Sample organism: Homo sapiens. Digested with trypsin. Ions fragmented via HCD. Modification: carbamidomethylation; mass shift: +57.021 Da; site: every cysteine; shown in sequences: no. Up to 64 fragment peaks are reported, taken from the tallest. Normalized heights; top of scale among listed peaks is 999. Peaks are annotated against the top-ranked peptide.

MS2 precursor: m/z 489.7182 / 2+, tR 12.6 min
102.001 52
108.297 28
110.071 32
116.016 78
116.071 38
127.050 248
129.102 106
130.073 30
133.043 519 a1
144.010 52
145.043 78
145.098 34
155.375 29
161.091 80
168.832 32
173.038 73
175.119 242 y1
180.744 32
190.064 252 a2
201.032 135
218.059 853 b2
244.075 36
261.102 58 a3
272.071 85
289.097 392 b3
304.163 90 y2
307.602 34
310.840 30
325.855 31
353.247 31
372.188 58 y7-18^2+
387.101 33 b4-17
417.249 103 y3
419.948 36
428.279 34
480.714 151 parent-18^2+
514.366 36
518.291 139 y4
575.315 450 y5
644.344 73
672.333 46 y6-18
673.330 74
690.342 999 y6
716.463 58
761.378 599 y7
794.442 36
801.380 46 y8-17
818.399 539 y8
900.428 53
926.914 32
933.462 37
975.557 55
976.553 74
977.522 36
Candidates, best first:
* CGAN[+0.9840]GTIER - 99%
Modified residues: deamidation on N4 | Theoretical neutral mass: 977.4236 Da | Error: -1.8 ppm | Explained intensity: 73% | Cleavages seen: 8 of 8 | Measured neutral mass: 977.422 Da | Order not fixed by the main ion series: none